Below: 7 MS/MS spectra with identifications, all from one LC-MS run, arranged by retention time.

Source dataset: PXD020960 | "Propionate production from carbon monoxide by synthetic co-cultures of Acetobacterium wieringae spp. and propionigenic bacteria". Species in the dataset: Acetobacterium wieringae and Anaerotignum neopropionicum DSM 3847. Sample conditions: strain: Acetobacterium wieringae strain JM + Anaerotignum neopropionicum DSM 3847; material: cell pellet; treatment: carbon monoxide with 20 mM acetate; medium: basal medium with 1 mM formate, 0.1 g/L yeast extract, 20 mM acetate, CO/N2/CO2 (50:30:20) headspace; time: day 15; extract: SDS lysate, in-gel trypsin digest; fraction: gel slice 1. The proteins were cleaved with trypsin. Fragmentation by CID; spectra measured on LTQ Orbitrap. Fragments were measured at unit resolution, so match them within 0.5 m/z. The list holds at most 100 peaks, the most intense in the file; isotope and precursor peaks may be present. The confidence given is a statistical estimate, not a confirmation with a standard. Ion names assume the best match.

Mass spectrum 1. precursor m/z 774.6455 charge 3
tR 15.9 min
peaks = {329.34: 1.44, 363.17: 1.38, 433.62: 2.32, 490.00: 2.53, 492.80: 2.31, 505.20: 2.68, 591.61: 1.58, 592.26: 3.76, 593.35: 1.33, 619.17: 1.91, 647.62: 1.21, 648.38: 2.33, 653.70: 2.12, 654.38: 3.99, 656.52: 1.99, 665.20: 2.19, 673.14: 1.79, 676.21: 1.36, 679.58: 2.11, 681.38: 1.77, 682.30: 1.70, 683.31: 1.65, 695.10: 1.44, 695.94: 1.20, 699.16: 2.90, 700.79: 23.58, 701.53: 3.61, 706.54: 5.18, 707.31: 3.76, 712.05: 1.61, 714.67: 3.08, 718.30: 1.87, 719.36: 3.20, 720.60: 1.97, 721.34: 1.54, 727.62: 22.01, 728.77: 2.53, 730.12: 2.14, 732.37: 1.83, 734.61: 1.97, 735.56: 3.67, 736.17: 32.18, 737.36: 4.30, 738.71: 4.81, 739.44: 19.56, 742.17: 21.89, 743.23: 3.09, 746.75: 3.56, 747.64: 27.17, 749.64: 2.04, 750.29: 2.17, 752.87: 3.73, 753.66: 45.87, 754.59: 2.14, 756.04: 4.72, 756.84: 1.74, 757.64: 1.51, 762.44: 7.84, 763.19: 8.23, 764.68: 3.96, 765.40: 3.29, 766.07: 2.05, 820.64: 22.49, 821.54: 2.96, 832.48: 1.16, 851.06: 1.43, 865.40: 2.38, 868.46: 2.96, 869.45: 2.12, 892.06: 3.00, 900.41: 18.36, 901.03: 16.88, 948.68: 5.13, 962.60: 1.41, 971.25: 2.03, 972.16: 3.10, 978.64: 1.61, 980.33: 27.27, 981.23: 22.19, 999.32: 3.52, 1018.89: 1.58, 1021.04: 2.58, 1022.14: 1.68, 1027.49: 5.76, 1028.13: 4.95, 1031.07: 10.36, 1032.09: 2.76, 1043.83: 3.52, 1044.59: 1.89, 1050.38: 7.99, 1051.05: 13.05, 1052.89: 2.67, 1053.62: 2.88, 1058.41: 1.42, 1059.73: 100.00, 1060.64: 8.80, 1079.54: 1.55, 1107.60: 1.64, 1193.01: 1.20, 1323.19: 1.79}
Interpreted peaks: y7 (865.40), y12^2 (727.62), y14^2 +VS (820.64), y15^2 +C[Carbamidomethyl] (900.41), y16^2 +C[Carbamidomethyl] (980.33), y17^2 +T (1031.07), y18^2 +G (1059.73), b18^2 (1052.89), y18-H2O^3 (700.79), b5-H2O (505.20), b6-H2O (665.20)
Interpretation: GM[Oxidation]GTC[Carbamidomethyl]C[Carbamidomethyl]VSGC[Carbamidomethyl]EEIKM[Oxidation]NEEAK
Match confidence: 99%
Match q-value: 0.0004 | From protein: Pyruvate, phosphate dikinase (ppdK, A0A136WJ78)

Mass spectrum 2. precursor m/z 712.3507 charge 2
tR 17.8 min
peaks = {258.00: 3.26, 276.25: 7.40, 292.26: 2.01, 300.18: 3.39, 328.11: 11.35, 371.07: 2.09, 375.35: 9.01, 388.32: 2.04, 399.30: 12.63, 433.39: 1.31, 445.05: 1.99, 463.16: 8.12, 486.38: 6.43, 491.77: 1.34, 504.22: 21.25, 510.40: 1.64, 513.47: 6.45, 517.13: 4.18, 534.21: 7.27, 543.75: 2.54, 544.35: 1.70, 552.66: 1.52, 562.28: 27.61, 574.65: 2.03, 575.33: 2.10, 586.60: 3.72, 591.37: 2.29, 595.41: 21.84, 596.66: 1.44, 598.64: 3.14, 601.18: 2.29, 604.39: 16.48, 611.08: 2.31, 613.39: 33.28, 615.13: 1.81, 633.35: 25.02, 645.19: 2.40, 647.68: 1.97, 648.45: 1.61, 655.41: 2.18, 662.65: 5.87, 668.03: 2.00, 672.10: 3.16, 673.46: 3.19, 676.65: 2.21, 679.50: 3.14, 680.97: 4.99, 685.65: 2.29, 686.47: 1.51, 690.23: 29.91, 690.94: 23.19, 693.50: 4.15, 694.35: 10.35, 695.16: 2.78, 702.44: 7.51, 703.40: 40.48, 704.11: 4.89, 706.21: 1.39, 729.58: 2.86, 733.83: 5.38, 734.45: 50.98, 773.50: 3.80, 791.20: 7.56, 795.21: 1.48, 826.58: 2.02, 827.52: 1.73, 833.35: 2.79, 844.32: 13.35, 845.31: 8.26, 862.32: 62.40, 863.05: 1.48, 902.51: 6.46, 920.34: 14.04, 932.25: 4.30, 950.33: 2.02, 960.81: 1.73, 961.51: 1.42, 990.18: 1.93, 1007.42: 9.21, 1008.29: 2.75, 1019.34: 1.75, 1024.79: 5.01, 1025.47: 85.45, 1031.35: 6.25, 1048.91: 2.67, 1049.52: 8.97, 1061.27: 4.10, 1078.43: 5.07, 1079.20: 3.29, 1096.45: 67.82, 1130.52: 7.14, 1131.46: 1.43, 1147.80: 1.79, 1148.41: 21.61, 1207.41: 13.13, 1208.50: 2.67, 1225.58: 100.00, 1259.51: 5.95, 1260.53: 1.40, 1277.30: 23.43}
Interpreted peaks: y2 +EK (276.25), y3 +V (375.35), y4 +E (504.22), y5 +E (633.35), y6 +T (734.45), y7 +Q (862.32), y8 +Y (1025.47), y9 +A (1096.45), y10 +E (1225.58), y10^2 (613.39), b3 +VVE (328.11), b4 +A (399.30), b5 +Y (562.28), b6 +Q (690.23), b8 +TE (920.34), b9 +E (1049.52), b10 +V (1148.41), y7-H2O (844.32), y8-H2O (1007.42), y9-H2O (1078.43), y10-H2O (1207.41), y10-H2O^2 (604.39), b7-H2O (773.50), b8-H2O (902.51), b9-H2O (1031.35), b10-H2O (1130.52), b11-H2O (1259.51), a3 (300.18), a5 (534.21), prec-H2O^2 (703.40), y7-H2O M+1 (845.31), y8-H2O M+1 (1008.29)
Interpretation: VVEAYQTEEVEK
Match confidence: 99%
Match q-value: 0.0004 | From protein: D-methionine-binding lipoprotein MetQ (metQ, A0A136WEB0)

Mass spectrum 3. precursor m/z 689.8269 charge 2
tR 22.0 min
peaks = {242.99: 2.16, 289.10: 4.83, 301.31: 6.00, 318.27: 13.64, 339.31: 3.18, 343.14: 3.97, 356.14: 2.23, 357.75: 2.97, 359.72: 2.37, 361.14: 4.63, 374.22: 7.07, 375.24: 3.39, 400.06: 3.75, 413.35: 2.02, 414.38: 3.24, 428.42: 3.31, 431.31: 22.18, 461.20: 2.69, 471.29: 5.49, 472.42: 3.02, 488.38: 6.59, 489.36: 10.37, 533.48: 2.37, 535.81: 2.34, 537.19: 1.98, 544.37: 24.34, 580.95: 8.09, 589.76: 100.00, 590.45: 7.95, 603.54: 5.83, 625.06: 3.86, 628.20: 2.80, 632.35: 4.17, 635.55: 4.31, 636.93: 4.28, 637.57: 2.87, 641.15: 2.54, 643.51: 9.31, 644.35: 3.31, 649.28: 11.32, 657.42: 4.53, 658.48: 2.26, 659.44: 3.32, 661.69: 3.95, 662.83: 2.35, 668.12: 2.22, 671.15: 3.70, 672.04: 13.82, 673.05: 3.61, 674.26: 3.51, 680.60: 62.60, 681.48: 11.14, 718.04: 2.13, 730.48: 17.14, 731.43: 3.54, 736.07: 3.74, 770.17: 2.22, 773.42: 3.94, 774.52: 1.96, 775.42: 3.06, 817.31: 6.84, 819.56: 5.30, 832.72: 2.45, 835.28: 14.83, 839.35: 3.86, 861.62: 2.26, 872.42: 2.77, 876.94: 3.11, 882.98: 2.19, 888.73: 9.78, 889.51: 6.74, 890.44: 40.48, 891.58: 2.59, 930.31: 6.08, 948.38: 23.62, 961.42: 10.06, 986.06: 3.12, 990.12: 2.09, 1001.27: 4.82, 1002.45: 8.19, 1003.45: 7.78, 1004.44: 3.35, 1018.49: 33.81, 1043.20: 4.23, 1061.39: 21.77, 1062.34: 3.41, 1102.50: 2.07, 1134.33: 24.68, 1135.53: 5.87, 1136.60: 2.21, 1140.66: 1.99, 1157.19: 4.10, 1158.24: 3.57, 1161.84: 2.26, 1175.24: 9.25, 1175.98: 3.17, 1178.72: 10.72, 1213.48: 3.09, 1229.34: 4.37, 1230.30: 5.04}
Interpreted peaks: y3 +NGK (318.27), y4 +L (431.31), y5 +I (544.37), y6 +V (643.51), y7 +S (730.48), y8 +C[Carbamidomethyl] (890.44), y9 +A (961.42), y10 +G (1018.49), y11 +C[Carbamidomethyl] (1178.72), y11^2 (589.76), b3 +AEC[Carbamidomethyl] (361.14), b5 +GA (489.36), b6 +C[Carbamidomethyl] (649.28), b8 +SV (835.28), b9 +I (948.38), b10 +L (1061.39), y8-H2O (872.42), y11-H2O^2 (580.95), b3-H2O (343.14), b4-H2O (400.06), b5-H2O (471.29), b8-H2O (817.31), b9-H2O (930.31), a5 (461.20), prec-H2O^2 (680.60), y6 M+1 (644.35), y7 M+1 (731.43), y8 M+1 (891.58), b10 M+1 (1062.34)
Interpretation: AEC[Carbamidomethyl]GAC[Carbamidomethyl]SVILNGK
Match confidence: 99%
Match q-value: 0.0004

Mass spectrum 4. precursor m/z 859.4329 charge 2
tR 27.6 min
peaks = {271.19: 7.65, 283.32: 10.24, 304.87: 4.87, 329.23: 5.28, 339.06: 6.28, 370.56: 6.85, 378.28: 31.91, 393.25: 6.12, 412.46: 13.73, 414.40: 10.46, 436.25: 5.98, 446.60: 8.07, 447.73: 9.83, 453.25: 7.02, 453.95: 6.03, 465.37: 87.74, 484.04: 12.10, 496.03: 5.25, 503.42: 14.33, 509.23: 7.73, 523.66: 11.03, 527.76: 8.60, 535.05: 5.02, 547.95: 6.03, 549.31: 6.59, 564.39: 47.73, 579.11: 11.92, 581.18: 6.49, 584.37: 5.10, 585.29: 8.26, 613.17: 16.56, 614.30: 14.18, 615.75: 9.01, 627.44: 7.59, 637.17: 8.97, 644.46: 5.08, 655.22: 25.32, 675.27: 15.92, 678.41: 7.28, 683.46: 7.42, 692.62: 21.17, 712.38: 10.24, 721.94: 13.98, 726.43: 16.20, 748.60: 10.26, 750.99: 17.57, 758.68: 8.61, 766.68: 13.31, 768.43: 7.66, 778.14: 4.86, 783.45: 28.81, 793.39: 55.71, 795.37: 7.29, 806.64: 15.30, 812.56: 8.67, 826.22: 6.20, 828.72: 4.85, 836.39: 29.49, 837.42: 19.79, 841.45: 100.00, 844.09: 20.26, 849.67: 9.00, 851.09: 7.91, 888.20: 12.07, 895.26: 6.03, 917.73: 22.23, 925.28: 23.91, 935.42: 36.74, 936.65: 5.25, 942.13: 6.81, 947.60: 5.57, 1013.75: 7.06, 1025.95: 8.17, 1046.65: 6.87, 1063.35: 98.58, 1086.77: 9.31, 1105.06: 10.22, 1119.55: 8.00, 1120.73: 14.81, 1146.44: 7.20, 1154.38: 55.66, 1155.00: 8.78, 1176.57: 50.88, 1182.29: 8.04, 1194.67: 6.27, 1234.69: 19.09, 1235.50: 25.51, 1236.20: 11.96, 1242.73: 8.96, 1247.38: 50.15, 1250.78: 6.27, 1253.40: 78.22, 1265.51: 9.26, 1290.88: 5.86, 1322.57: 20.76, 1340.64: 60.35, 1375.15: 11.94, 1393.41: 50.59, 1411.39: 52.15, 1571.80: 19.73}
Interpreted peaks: y3 +AC[Carbamidomethyl]K (378.28), y4 +S (465.37), y5 +V (564.39), y7 +TQ (793.39), y9 +AA (935.42), y10 +Q (1063.35), y11 +L (1176.57), y12 +A (1247.38), b7 (655.22), b8 +Q (783.45), b10 +AA (925.28), b12 +TQ (1154.38), b13 +V (1253.40), b14 +S (1340.64), b16 +AC[Carbamidomethyl] (1571.80), y6-NH3 (675.27), b5-H2O (453.25), b7-H2O (637.17), b9-H2O (836.39), b13-H2O (1235.50), b14-H2O (1322.57), a7 (627.44), b9-H2O M+1 (837.42)
Interpretation: EAAQAALQAATQVSAC[Carbamidomethyl]K
Match confidence: 99%
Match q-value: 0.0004 | From protein: Ferrous iron transport protein B (feoB_2, A0A136WCM2)

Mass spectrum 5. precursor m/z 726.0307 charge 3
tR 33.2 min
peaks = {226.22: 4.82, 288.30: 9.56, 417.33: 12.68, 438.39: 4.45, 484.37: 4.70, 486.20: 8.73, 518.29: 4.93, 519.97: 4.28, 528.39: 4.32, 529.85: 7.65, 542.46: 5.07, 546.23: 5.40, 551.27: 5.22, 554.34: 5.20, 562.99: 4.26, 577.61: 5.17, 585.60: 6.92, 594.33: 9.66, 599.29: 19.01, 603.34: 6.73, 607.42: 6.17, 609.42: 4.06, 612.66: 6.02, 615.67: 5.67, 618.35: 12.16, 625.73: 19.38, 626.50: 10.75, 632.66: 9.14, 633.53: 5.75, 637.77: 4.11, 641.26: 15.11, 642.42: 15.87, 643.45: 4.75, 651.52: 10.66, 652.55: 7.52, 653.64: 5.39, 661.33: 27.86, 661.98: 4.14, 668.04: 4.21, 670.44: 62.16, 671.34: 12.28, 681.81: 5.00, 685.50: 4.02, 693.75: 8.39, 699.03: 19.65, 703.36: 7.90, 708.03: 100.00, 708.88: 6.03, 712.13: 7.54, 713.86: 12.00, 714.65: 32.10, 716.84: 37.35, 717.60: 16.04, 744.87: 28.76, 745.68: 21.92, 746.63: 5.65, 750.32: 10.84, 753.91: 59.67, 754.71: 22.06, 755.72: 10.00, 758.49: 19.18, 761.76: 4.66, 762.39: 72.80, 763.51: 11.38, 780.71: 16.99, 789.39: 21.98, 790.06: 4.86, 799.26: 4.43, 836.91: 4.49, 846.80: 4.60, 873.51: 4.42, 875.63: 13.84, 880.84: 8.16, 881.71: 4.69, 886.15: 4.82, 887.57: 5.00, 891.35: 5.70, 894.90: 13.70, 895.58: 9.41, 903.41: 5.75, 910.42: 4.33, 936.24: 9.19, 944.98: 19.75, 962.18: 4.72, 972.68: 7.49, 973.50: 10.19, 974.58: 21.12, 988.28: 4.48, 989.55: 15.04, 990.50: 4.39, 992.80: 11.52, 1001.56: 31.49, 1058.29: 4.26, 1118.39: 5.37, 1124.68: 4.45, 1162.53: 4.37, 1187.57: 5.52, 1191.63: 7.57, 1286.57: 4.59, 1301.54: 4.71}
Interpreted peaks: y2 +LR (288.30), y3 +E (417.33), y4 +E (546.23), y5 +D (661.33), y6 +T (762.39), y7 +L (875.63), y8 +N (989.55), y10^2 +YE (641.26), y12^2 +PQ (753.91), y13^2 +A (789.39), y15^2 +DL (903.41), b4 (486.20), b5 +L (599.29), b6 +A (670.44), b8 +PQ (895.58), b9^2 +Y (529.85), b10 +E (1187.57), b10^2 (594.33), b11^2 +N (651.52), b12^2 +L (708.03), b13^2 +T (758.49), b15^2 +DE (880.84), b16^2 +E (944.98), b17^2 +L (1001.56), y4-H2O (528.39), y12-H2O^2 (744.87), b12-H2O^2 (699.03), a6 or b11-H2O^2 (642.42), b6 M+1 (671.34), y6 M+1 (763.51), y8 M+1 (990.50)
Interpretation: KIEDLAPQYENLTDEELR
Match confidence: 99%
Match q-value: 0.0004 | From protein: Protein translocase subunit SecA (secA, A0A136WIY4)

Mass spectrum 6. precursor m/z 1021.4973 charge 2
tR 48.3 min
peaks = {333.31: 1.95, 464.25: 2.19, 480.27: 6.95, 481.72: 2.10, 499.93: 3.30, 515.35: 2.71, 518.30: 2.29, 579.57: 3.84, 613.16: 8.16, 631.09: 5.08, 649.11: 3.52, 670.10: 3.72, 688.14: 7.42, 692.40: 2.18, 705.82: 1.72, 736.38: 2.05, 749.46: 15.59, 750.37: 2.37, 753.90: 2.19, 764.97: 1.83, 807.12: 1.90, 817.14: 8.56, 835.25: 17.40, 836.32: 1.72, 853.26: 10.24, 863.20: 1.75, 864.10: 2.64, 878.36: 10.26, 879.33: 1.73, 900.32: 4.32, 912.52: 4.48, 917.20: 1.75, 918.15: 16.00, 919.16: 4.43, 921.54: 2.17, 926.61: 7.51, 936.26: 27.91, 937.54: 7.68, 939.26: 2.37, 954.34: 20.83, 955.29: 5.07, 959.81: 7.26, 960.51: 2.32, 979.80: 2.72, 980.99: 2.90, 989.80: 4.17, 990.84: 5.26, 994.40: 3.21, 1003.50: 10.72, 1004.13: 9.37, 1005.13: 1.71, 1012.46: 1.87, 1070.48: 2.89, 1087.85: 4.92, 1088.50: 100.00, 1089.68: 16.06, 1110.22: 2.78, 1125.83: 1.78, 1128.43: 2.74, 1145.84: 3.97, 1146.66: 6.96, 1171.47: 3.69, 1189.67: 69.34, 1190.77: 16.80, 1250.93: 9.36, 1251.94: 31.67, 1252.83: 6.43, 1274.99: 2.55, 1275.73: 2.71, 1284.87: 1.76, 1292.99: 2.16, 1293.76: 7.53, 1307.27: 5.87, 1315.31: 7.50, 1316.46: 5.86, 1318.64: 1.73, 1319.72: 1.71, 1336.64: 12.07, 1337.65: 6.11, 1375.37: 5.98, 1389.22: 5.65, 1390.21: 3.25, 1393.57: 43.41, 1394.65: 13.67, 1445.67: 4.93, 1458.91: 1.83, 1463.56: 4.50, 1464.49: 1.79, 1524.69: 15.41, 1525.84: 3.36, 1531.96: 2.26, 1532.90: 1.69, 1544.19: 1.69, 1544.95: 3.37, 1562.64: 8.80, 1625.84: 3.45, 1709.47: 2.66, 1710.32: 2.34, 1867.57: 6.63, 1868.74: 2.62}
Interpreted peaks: y4 (480.27), y6 +LV (692.40), y7 +G (749.46), y8 +E (878.36), y10 +PL (1088.50), y11 +T (1189.67), y12 +F (1336.64), y13 +G (1393.57), y14 +M (1524.69), y15 +T (1625.84), y17^2 +DT (921.54), b5 (518.30), b6 +M (649.11), b8 +GF (853.26), b9 +T (954.34), b14 (1463.56), b15 +V (1562.64), y10-H2O (1070.48), y11-H2O (1171.47), y12-H2O (1318.64), b7-H2O (688.14), b8-H2O (835.25), b9-H2O (936.26), b14-H2O (1445.67), y7 M+1 (750.37), y8 M+1 (879.33), b9 M+1 (955.29), y10 M+1 (1089.68), y11 M+1 (1190.77), y12-H2O M+1 (1319.72), y12 M+1 (1337.65), y13 M+1 (1394.65), b14 M+1 (1464.49), y14 M+1 (1525.84)
Interpretation: SIDTTMGFTPLEGLVM[Oxidation]GTR
Match confidence: 99%
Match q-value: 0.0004 | From protein: Acetate kinase (ackA, A0A136WBA6)

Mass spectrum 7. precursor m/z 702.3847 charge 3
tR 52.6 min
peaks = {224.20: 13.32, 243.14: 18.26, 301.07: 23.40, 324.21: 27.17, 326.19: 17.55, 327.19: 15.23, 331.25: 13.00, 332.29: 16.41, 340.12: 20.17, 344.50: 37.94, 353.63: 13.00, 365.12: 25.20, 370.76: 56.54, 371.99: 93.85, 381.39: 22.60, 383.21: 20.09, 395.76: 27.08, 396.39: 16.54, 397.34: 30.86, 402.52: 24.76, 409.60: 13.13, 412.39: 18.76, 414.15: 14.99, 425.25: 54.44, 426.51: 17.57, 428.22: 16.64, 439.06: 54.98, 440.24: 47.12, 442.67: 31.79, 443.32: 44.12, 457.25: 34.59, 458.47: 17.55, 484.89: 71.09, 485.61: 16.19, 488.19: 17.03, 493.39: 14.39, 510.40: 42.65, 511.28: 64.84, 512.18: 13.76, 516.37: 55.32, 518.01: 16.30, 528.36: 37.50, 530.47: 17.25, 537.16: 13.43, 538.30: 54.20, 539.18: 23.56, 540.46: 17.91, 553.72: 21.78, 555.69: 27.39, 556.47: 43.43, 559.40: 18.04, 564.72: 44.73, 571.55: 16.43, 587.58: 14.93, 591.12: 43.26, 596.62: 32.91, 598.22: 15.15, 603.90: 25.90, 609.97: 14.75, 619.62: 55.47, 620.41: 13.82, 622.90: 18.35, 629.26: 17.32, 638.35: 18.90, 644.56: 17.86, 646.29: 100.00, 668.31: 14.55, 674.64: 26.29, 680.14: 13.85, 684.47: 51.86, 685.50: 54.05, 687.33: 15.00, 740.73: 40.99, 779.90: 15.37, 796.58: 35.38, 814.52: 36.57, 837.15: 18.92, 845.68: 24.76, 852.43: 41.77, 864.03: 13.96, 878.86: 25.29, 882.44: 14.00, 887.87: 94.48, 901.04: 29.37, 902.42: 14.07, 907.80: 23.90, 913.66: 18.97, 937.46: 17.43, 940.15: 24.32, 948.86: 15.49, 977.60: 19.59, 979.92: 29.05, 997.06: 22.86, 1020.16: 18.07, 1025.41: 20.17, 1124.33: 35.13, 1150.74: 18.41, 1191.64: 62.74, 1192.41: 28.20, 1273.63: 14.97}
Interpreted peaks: y3 +LAK (331.25), y6 +EIA (644.56), y8 +LG (814.52), y9 +V (913.66), y9^2 (457.25), y12^2 +PAV (591.12), b5 (638.35), b11^2 (596.62), b12^2 +V (646.29), b16^2 (852.43), b17^2 +A (887.87), b19^2 +LA (979.92), b10-H2O^2 (538.30)
Interpretation: IYDM[Oxidation]VTADPAVVLGEIALAK
Match confidence: 90%
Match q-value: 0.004 | From protein: Flavo-diiron protein FprA1 (fprA1, A0A136WHT4)